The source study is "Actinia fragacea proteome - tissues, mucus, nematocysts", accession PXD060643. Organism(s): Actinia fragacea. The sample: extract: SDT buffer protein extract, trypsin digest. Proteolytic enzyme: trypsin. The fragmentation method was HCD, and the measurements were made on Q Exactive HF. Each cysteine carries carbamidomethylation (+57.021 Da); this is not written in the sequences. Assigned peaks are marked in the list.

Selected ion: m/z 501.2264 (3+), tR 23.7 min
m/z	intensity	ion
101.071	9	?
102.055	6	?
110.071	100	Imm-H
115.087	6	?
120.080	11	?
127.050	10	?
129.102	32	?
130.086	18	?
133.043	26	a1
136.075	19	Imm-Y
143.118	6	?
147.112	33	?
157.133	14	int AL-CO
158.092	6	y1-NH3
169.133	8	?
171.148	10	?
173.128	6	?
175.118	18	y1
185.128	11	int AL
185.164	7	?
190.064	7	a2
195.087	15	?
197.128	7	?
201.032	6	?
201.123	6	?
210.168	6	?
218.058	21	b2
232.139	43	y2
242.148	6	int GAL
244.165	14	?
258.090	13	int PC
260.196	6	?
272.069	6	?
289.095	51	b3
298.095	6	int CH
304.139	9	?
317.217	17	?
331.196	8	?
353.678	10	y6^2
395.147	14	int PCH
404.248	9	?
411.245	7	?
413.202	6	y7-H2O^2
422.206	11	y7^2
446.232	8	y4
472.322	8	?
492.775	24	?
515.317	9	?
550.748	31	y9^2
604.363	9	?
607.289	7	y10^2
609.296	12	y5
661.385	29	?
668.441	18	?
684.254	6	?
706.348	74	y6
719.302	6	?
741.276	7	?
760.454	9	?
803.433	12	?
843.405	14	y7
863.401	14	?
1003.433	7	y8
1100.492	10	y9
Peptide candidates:
1. CGALPCHPYVDGR (secure, 99%)
Modifications: only the fixed ones
Molecular formula: C63H96N20O19S2
Mass error: -1.9 ppm
Explained intensity: 56%
Bond coverage: 10 of 12
Protein: Short-chain collagen C4-like (LOC116290707, A0A6P8HM03)
Measured neutral mass: 1500.657 Da
Probable second peptide in the scan: HGMWGDGLK, charge 2, m/z 500.74; its peaks: y1 147.11, b2 195.09, y2 260.20, y3 317.22, b6 684.25, b7 741.28, y8 863.40